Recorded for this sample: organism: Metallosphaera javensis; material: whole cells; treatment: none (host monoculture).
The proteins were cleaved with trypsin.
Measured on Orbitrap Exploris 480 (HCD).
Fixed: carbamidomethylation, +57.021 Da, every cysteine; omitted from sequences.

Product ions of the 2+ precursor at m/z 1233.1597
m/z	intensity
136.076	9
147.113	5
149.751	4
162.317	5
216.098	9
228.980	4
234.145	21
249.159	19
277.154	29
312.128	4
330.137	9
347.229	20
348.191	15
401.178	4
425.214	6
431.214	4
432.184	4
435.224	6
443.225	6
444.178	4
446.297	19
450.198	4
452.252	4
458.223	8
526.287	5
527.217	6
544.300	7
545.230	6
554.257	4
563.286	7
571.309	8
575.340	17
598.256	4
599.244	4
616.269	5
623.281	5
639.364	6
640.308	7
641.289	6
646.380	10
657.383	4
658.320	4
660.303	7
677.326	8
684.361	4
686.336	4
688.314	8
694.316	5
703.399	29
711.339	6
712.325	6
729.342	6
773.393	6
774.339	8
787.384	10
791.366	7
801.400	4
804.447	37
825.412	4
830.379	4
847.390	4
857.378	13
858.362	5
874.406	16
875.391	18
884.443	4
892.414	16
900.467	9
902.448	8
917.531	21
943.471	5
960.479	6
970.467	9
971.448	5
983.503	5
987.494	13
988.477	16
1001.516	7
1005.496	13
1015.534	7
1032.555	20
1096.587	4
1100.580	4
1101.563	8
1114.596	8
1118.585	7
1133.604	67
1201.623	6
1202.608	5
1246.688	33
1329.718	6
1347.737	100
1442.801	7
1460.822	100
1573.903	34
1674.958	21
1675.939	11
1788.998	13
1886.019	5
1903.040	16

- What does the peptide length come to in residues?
  Peptide length = 23 residues.

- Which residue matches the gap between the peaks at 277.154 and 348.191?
  Taking the difference yields 71.037, in agreement with alanine (A), residue mass 71.037.

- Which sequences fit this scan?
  {"IYASQNNTIITITDITGAEVISK": "99%"}

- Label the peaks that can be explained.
  136.076 imm. Y, 147.113 y1, 216.098 int(SQ), 234.145 y2, 249.159 a2, 277.154 b2, 347.229 y3, 348.191 b3, 401.178 int(ASQN), 431.214 int(TITD), 435.224 b4, 443.225 int(NNTI), 446.297 y4, 450.198 int(YASQ), 563.286 b5, 575.340 y5, 646.380 y6, 660.303 b6-17, 677.326 b6, 703.399 y7, 774.339 b7-17, 791.366 b7, 804.447 y8, 874.406 b8-18, 875.391 b8-17, 892.414 b8, 917.531 y9, 987.494 b9-18, 988.477 b9-17, 1005.496 b9, 1015.534 y10-17, 1032.555 y10, 1100.580 b10-18, 1101.563 b10-17, 1118.585 b10, 1133.604 y11, 1201.623 b11-18, 1202.608 b11-17, 1246.688 y12, 1329.718 y13-18, 1347.737 y13, 1442.801 y14-18, 1460.822 y14, 1573.903 y15, 1674.958 y16, 1788.998 y17, 1886.019 y18-17, 1903.040 y18

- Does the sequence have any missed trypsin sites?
  No.

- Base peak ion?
  The ion y13 gives the peak at m/z 1347.737; it corresponds to the last 13 residues (TITDITGAEVISK), charge 1+.

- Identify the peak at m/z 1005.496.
  The ion b9 accounts for m/z 1005.496: the first 9 residues (IYASQNNTI), charge 1+.